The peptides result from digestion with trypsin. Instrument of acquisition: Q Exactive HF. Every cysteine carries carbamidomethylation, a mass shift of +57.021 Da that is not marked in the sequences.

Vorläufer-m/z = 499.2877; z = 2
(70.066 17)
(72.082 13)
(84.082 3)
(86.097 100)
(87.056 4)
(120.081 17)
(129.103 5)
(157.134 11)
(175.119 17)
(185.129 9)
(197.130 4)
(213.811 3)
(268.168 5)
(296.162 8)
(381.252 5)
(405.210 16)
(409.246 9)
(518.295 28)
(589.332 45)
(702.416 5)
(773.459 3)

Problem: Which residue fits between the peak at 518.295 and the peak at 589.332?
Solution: Observed 71.037, residue mass 71.037, matched to alanine (A).

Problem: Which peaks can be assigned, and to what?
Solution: 175.119 (y1 +R), 405.210 (y3 +TE), 518.295 (y4 +L), 589.332 (y5 +A), 702.416 (y6 +L), 773.459 (y7 +A), 296.162 (b3 +[Gln->pyro-Glu]-QLA), 409.246 (b4 +L), 197.130 (a2), 268.168 (a3), 381.252 (a4), 157.134 (int LA-CO), 185.129 (int LA), 86.097 (imm L/I)

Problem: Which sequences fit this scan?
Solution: [Gln->pyro-Glu]-QLALALTER, high

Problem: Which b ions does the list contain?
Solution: b3 and b4.

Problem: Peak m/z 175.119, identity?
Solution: The ion at m/z 175.119 is y1, corresponding to the last residue (R), charge 1+.

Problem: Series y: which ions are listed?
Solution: y1, y3, y4, y5, y6 and y7.